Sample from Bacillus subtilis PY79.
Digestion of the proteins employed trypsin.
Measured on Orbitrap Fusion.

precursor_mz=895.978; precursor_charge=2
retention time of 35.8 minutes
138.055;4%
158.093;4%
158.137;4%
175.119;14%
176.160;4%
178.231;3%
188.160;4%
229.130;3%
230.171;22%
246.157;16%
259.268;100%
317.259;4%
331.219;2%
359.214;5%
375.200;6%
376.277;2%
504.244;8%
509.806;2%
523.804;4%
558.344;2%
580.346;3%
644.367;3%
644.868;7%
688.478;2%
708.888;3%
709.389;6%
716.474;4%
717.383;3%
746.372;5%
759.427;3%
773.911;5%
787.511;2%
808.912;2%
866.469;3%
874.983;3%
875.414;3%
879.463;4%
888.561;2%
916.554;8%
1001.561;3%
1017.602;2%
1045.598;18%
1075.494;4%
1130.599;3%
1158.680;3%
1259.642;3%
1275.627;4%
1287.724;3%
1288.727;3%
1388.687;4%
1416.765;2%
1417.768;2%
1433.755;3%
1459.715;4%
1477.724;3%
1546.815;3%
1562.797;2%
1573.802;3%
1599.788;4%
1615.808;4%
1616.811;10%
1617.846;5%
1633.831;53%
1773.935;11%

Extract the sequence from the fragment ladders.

The precursor appears at m/z 895.978 with charge 2+; its neutral mass is 1789.941 Da.

y ladder (C-terminus first), start = water + proton (19.018):
y1 175.119: +156.101 = R
y2 246.157: +71.038 = A
y3 375.200: +129.043 = E
y4 504.244: +129.044 = E
y6 746.372: +242.128 = a gap that may be E + L/I (this step gives no order)
y7 875.414: +129.042 = E
y9 1075.494: +200.080 = a gap that may be A + E (this step gives no order)
Last y ion to whole peptide (MH+): 715.45 = a gap that may be E + K(+229.16), after taking off the terminal +229.16 (this step gives no order)

The b ladder begins at 1.007 (a proton) and is read from the N-terminus:
b1 359.214: +358.207 = E with the terminal +229.16
b2 716.474: +357.260 = K(+229.16)
b3 787.511: +71.037 = A
b4 916.554: +129.043 = E
b5 1045.598: +129.044 = E
b6 1158.680: +113.082 = L/I
b7 1287.724: +129.044 = E
b8 1416.765: +129.041 = E
From the last b ion to the whole peptide (MH+, less water): 356.17 = a gap, not read here

Sequence matched: (tmt)-EK(tmt)AEEIEEEAR (theoretical mass 1789.946 Da). Caveat: nothing in these steps tells L from I.

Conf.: firm
Assignments: 175.119 is y1 | 246.157 is y2 | 375.200 is y3 | 504.244 is y4 | 746.372 is y6 | 875.414 is y7 | 1075.494 is y9 | 359.214 is b1 | 716.474 is b2 | 787.511 is b3 | 916.554 is b4 | 1045.598 is b5 | 1158.680 is b6 | 1287.724 is b7 | 644.367 is b7++ | 1416.765 is b8 | 708.888 is b8++ | 158.093 is y1-NH3 | 229.130 is y2-NH3 | 331.219 is a1 | 688.478 is a2 | 888.561 is a4 | 1017.602 is a5 | 558.344 is K(tmt)AE internal | 230.171 is whole tag | 1288.727 is b7 M+1 | 1417.768 is b8 M+1